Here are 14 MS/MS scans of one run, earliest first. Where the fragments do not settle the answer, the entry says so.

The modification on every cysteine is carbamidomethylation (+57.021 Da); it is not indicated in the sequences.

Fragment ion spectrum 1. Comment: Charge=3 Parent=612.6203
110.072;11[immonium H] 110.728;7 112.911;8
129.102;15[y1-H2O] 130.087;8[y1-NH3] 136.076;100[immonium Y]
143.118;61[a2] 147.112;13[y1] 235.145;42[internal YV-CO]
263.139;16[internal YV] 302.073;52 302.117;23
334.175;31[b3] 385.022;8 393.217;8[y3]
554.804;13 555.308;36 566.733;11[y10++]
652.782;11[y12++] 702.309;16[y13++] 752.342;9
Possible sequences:
- GIYVVTADHGN(deam)AEDM(ox)VK (prob. 0.75)
- none of these (prob. 0.25)
Observed mass: 1834.839 Da

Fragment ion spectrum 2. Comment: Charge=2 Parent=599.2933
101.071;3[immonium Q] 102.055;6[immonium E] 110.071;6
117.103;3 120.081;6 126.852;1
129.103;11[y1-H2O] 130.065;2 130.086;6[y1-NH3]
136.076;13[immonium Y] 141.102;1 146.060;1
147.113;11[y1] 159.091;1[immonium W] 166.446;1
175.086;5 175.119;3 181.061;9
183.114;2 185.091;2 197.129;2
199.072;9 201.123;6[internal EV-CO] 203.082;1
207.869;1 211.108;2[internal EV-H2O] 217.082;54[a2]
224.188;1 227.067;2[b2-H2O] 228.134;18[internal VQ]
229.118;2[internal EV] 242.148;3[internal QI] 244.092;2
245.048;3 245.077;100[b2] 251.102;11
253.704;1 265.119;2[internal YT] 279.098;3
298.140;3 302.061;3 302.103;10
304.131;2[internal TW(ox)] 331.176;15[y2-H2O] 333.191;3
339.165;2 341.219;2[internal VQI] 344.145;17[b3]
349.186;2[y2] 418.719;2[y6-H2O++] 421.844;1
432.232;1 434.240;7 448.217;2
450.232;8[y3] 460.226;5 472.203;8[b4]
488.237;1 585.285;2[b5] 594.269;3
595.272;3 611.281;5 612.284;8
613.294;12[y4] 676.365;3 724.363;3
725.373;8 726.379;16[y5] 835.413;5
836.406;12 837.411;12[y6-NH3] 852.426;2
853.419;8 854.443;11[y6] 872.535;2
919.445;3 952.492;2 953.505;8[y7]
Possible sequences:
- DEVQIYTW(ox)K (prob. 0.75)
- none of these (prob. 0.25)
Observed mass: 1196.572 Da

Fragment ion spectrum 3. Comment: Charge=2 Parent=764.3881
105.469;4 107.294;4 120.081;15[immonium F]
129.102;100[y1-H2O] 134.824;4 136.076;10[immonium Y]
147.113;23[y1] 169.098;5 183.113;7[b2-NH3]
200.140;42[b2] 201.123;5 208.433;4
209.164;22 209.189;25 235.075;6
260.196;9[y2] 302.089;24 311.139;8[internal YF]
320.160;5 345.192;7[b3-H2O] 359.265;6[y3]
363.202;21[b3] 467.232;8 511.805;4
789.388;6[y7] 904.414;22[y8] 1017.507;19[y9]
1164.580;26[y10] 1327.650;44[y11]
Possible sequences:
- AKYFLDDEADVLK selected as M+1 (prob. 0.99)
PTMs: none | Chemical formula: C70H107N15O23 | Observed mass: 1526.762 Da (M+1 peak)

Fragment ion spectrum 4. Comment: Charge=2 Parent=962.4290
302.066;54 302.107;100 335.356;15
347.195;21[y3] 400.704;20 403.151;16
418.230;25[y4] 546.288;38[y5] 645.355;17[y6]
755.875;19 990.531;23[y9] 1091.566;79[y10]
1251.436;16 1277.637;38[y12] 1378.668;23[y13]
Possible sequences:
- N(deam)GEEDTGETMTLVQAAEK (prob. 0.90)
PTMs: deamidation on N1 | Chemical formula: C77H126N20O35S | Error: +1.0 ppm | Observed mass: 1922.843 Da

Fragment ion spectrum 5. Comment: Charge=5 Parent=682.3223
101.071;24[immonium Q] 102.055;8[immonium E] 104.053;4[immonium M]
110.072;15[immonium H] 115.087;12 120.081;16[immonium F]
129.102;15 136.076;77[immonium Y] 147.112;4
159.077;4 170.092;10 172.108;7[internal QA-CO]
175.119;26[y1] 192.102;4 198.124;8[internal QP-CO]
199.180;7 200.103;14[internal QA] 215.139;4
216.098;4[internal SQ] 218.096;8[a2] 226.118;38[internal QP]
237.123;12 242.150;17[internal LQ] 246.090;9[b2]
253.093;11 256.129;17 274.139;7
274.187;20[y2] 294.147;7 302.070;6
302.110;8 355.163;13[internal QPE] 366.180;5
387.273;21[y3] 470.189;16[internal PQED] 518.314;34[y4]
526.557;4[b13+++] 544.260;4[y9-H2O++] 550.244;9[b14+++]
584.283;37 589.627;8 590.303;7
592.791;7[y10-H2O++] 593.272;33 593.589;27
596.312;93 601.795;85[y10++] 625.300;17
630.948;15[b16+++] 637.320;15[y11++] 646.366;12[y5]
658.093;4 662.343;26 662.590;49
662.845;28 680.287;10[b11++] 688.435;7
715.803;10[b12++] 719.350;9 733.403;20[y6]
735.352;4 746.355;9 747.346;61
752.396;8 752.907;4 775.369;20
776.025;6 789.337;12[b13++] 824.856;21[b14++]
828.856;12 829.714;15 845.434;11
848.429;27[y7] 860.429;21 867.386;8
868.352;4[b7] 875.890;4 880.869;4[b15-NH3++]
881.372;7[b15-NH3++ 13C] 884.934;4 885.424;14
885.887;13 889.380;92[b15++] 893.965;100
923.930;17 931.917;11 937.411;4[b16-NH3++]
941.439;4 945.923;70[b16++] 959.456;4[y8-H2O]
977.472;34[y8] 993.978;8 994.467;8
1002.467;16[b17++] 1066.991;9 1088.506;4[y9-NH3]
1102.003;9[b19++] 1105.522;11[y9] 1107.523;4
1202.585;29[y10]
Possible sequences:
- NMGYHHQPEHQAFAELLQAPQEDSQMIVR selected as M+3 (prob. 0.50)
- NMGYHHQPEHQAFAELLQ(deam)APQEDSQMIVR selected as M+2 (prob. 0.45)
Observed mass: 3406.575 Da (M+3 peak)

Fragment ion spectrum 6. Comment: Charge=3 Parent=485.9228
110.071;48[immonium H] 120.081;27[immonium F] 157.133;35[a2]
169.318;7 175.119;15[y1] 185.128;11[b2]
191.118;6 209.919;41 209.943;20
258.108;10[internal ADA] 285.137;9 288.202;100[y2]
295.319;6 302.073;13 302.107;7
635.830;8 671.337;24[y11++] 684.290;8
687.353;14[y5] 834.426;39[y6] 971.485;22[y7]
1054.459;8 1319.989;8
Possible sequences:
- IADALHFFHDLR selected as M+1 (prob. 0.99)
PTMs: none | Chemical formula: C68H99N19O17 | Observed mass: 1454.747 Da (M+1 peak)

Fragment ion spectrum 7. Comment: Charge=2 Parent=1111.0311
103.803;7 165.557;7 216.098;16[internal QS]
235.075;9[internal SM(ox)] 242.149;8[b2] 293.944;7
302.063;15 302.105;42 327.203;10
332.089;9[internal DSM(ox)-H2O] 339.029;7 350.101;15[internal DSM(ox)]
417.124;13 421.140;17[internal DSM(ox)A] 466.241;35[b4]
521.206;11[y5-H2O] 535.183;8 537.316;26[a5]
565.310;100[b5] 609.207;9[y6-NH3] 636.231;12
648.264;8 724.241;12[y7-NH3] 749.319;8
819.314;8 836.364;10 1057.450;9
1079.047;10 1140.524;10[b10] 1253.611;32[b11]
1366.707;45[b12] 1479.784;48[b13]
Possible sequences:
- LQSHVPEGYELLIDSM(ox)ANTS selected as M+1 (prob. 0.90)
PTMs: oxidation on M16 | Chemical formula: C95H150N24O35S | Observed mass: 2220.048 Da (M+1 peak)

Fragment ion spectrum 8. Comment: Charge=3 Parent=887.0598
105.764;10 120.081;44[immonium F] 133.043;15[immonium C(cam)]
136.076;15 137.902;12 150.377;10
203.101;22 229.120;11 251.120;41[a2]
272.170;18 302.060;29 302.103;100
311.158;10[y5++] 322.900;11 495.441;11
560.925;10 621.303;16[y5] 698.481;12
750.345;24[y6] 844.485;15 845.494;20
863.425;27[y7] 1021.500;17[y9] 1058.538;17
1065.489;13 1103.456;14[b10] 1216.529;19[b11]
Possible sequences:
- MFEDGEHSLGLCFNGTLEINCSK selected as M+1 (prob. 0.80)
- MFEDGEHSLGLCFN(deam)GTLEINCSK (prob. 0.10)
Observed mass: 2658.158 Da (M+1 peak)

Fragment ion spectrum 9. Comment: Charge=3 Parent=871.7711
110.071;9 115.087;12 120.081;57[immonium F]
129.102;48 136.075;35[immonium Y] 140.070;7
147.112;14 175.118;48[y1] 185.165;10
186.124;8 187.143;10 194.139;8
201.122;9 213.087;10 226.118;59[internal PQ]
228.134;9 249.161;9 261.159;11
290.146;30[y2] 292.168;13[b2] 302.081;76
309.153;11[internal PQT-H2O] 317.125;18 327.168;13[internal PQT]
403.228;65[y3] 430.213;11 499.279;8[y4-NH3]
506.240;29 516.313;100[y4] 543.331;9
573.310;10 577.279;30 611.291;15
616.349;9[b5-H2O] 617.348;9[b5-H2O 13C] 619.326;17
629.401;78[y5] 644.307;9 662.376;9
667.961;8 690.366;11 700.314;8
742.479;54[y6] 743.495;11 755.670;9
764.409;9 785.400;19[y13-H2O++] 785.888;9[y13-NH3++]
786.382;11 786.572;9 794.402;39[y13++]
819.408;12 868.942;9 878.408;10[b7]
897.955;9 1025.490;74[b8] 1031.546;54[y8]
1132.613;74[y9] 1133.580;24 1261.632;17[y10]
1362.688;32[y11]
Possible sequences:
- YKQTIEDFPQTETCELLILDR selected as M+1 (prob. 0.99)
PTMs: only the fixed ones | Chemical formula: C115H182N28O39S | Observed mass: 2612.291 Da (M+1 peak)

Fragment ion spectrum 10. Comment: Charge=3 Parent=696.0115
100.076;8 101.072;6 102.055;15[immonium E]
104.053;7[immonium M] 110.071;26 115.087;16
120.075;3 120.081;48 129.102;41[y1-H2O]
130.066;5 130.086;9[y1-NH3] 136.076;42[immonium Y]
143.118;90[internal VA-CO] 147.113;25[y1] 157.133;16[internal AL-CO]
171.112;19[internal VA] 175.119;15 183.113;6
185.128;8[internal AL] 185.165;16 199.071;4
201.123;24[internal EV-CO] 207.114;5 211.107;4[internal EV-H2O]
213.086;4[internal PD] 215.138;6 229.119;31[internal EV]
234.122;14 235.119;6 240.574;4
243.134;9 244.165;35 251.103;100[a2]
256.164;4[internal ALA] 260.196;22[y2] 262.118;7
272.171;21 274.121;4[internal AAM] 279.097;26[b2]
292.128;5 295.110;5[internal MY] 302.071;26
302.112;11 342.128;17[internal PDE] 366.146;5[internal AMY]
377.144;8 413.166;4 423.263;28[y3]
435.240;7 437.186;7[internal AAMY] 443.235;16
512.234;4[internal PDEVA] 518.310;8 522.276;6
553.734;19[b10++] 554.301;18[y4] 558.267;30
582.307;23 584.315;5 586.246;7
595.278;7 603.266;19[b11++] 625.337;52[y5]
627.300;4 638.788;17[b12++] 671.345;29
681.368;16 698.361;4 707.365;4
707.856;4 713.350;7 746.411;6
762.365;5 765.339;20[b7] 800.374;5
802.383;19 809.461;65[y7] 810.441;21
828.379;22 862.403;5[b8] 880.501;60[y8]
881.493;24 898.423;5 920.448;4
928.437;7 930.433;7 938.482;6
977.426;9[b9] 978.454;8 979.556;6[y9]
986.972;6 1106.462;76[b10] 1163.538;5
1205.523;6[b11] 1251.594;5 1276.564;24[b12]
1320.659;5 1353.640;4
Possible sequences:
- DYDGKVSPDEVALAAMYLK selected as M+1 (prob. 0.99)
PTMs: none | Chemical formula: C93H145N21O31S | Observed mass: 2085.013 Da (M+1 peak)

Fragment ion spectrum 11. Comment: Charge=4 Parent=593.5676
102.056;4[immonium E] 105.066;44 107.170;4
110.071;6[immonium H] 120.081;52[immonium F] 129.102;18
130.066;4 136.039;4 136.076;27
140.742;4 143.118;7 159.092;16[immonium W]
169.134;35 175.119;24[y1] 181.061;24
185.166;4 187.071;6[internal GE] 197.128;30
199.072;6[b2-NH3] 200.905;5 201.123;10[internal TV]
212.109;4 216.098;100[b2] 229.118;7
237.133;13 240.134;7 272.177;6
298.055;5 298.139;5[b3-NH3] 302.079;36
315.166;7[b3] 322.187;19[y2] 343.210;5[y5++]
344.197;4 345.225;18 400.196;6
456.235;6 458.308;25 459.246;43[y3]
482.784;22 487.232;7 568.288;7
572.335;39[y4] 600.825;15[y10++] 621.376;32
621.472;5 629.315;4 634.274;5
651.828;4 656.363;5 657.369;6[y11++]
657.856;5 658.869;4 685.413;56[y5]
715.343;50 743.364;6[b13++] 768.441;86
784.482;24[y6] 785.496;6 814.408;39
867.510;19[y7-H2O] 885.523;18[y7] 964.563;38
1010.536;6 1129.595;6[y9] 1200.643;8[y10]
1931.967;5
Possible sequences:
- SQVGEEKLWLADETVLLHFR selected as M+1 (prob. 0.99)
PTMs: none | Chemical formula: C108H168N28O32 | Observed mass: 2370.241 Da (M+1 peak)

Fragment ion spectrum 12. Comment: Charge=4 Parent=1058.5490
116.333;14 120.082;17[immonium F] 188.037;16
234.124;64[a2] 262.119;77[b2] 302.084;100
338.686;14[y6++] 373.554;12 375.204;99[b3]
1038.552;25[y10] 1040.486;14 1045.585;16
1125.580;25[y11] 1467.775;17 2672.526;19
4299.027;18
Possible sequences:
- NFIVIDGSM(ox)AELIRPSLYDAYQHIELVSPPPAEAEVTK selected as M+2 (prob. 0.60)
- none of these (prob. 0.40)
Observed mass: 4230.167 Da (M+2 peak)

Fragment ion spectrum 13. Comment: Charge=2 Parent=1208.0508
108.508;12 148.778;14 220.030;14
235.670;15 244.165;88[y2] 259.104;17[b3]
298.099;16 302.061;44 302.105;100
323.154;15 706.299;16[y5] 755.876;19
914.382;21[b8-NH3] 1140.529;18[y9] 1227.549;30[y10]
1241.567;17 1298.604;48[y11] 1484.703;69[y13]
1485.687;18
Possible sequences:
- GNSMWNQLSVASGTLYEW(diox)DPK (prob. 0.40)
- none of these (prob. 0.60)
Observed mass: 2414.087 Da

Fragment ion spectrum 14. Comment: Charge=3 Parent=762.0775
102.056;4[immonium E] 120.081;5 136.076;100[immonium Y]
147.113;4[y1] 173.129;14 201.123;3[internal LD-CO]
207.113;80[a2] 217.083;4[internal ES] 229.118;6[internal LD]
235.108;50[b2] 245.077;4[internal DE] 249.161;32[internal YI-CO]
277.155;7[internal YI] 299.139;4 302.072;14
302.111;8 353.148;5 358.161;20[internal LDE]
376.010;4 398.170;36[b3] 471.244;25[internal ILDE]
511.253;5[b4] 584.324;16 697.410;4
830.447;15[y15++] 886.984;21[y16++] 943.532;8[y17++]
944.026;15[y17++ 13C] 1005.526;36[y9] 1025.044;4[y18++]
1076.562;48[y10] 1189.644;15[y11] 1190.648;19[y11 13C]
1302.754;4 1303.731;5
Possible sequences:
- AYYILDELLIAGELQESSKK selected as M+1 (prob. 0.90)
PTMs: none | Chemical formula: C104H167N23O34 | Observed mass: 2283.211 Da (M+1 peak)

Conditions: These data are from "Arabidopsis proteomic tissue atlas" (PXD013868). The sample originates from Arabidopsis thaliana. Sample conditions: strain: Columbia-0; genotype: wild type. Peptides were generated by digestion with trypsin. Instrument: Q Exactive HF (fragmentation by HCD).